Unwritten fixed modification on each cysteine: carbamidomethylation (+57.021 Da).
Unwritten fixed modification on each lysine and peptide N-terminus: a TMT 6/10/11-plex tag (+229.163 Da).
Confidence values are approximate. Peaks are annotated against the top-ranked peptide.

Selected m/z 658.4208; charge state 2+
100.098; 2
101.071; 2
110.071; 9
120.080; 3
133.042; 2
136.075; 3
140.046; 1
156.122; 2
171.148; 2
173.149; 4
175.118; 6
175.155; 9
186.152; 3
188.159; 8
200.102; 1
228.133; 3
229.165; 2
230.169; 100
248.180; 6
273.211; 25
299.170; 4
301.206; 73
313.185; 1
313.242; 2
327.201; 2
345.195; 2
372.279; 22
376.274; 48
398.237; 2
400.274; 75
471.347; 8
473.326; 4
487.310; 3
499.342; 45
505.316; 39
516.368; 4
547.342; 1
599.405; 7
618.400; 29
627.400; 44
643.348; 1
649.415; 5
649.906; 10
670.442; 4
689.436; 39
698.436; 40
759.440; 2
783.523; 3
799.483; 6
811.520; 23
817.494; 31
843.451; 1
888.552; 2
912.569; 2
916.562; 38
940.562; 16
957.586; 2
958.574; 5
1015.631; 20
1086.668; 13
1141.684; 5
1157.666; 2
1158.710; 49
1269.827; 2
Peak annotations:
101.071  imm. Q
200.102  int. QA
228.133  int. VQ
230.169  cleaved tag
273.211  a1
299.170  int. VQA
301.206  b1
313.185  int. QAI
327.201  int. VVQ
372.279  a2
376.274  y1
398.237  int. VVQA
400.274  b2
471.347  a3
487.310  y2-H2O
499.342  b3
505.316  y2
599.405  a4
618.400  y3
627.400  b4
649.415  p-H2O^2
649.906  p-NH3^2
670.442  a5
689.436  y4
698.436  b5
783.523  a6
799.483  y5-H2O
811.520  b6
817.494  y5
912.569  a7
916.562  y6
940.562  b7
1015.631  y7
Sequence: AVVQAIEK
Estimated confidence: 0.99
Modified residues: only the fixed ones
Formula: C54[13C]8H108N12[15N]2O16
Monoisotopic mass: 1314.8277 Da
Share of listed intensity explained: 83%
Backbone bonds with an ion: 7 of 7
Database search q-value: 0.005
Protein: Gamma-glutamyltransferase (NEMVEDRAFT_v1g112072, A7SBB1)
Protein positions: 509-516
Peptide ends: one end was not made by the enzyme

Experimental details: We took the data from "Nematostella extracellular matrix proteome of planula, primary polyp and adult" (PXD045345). Organism of origin: Nematostella vectensis. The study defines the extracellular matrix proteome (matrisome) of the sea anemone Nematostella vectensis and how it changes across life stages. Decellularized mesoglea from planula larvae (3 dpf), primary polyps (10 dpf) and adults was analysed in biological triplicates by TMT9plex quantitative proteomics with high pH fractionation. Recorded for this sample: material: decellularized mesoglea (extracellular matrix). Digestion was done with trypsin. The spectra were recorded on Q Exactive.